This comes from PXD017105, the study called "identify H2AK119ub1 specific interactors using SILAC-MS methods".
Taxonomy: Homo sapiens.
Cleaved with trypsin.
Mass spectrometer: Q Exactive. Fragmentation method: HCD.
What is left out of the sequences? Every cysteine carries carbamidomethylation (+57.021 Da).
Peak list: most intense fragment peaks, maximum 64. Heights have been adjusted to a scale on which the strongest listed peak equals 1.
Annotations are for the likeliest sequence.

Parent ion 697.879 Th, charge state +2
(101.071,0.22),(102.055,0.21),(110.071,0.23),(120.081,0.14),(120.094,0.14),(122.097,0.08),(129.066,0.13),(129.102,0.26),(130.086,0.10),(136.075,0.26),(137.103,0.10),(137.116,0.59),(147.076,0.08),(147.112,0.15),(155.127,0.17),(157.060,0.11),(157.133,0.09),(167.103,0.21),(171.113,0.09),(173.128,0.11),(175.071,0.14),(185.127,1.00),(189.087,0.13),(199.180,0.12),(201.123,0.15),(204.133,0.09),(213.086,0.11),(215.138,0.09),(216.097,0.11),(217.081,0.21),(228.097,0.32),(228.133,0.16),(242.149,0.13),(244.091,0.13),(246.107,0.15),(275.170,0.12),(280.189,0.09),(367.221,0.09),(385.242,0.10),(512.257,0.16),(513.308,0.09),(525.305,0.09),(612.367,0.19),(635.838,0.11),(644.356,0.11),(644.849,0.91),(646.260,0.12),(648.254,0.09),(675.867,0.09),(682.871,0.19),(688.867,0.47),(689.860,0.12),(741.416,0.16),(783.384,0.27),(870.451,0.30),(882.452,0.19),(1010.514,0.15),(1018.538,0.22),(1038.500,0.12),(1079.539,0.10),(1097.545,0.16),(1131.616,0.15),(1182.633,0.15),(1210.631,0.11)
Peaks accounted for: y_1 +R(+10.01) at 185.127 | y_3 +SL at 385.242 | y_4 +Q at 513.308 | y_5 +V at 612.367 | y_6 +E at 741.416 | y_7 +E at 870.451 | b_2 +SS at 175.071 | b_3 +A at 246.107 | b_5 +LR(+10.01) at 525.305 | b_7 +EE at 783.384 | b_8 +V at 882.452 | b_9 +Q at 1010.514 | b_10 +S at 1097.545 | b_11 +L at 1210.631 | y_8-H2O at 1018.538 | b_2-H2O at 157.060 | b_3-H2O at 228.097 | b_10-H2O at 1079.539 | a_2 at 147.076 | a_11 at 1182.633 | precursor-H2O++ at 688.867 | imm. Q at 101.071 | imm. E at 102.055
Shortlist:
1. SSALR(+10.01)EEVQSLR(+10.01) - 99%
Matched intensity: 43%; From protein: Nuclear mitotic apparatus protein 1 (NUMA1, Q14980); Species: Homo sapiens; Observed mass: 1393.743 Da; Residues the ladder does not order: L4-R5